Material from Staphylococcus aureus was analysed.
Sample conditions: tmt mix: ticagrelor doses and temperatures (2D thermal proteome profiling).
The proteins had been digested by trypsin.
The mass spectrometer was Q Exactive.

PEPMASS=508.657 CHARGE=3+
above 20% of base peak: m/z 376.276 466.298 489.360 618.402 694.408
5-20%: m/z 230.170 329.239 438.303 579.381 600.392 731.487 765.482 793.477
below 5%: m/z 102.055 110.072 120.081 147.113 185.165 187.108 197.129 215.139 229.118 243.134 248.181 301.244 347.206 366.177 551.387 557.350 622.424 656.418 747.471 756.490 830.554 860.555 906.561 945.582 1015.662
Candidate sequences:
  [+229.1629]-VHIN[+0.9840]VIEIK[+229.1629] (0.99)
Molecular formula: C65[13C]8H124N14[15N]2O18 | Theoretical neutral mass: 1522.9489 Da | Matched intensity: 92% | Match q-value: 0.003 | Organism: Staphylococcus aureus
Fragment annotation: 376.28: y1+; 489.36: y2+; 618.40: y3+; 731.49: y4+; 830.55: y5+; 945.58: y6+; 329.24: b1+; 466.30: b2+; 579.38: b3+; 694.41: b4+; 793.48: b5+; 906.56: b6+; 600.39: y3-H2O+; 301.24: a1+; 438.30: a2+; 551.39: a3+; 765.48: a5+; 215.14: IE-CO internal; 229.12: IN[+0.9840] internal; 243.13: IE internal; 366.18: HIN[+0.9840] internal; 102.06: imm. E; 110.07: imm. H; 230.17: whole tag